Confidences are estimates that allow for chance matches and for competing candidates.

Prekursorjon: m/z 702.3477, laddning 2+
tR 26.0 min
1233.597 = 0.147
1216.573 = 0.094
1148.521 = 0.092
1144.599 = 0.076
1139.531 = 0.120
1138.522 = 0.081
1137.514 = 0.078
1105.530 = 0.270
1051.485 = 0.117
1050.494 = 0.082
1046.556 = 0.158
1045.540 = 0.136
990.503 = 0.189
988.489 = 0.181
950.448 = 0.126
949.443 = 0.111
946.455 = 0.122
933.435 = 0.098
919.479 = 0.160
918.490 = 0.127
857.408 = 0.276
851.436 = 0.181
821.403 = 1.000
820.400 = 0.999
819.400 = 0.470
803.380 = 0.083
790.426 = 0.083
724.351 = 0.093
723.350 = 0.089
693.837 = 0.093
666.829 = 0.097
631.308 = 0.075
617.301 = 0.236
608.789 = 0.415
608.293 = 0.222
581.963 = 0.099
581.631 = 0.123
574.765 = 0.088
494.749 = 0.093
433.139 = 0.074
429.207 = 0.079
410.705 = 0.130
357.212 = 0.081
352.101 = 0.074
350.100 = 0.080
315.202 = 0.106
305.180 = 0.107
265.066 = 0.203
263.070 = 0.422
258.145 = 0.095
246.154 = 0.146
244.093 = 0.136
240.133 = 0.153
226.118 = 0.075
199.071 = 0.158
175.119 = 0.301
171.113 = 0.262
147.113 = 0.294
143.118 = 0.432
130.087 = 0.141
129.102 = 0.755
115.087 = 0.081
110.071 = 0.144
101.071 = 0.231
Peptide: AVQDAEDKLESAK
Estimated confidence: 0.90
Next best: nothing close
Modifications: none
Explained intensity: 38%
Cleavages seen: 9 of 12
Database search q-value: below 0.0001
From protein: Structural maintenance of chromosomes protein (A0A7M6UUX6)
Protein positions: 843-855
Taxon: Nasonia vitripennis
Observed mass: 1402.681 Da
Residues the ladder does not order: D7-K8, L9-E10, S11-A12
Annotation: imm. Q at 101.071, y1-H2O at 129.102, y1-NH3 at 130.087, a2 at 143.118, y1 at 147.113, b2 at 171.113, y3 at 305.180, internal-DKL at 357.212, b8++ at 429.207, y11-H2O++ at 608.293, y11-NH3++ at 608.789, y11++ at 617.301, y12++ at 666.829, parent-NH3++ at 693.837, y7 at 790.426, b8 at 857.408, y8 at 919.479, y9 at 990.503, y10 at 1105.530, y11-NH3 at 1216.573, y11 at 1233.597

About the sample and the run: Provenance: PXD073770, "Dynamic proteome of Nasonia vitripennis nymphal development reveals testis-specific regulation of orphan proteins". Sample from Nasonia vitripennis. Digestion of the proteins employed trypsin. The mass spectrometer was Q Exactive HF.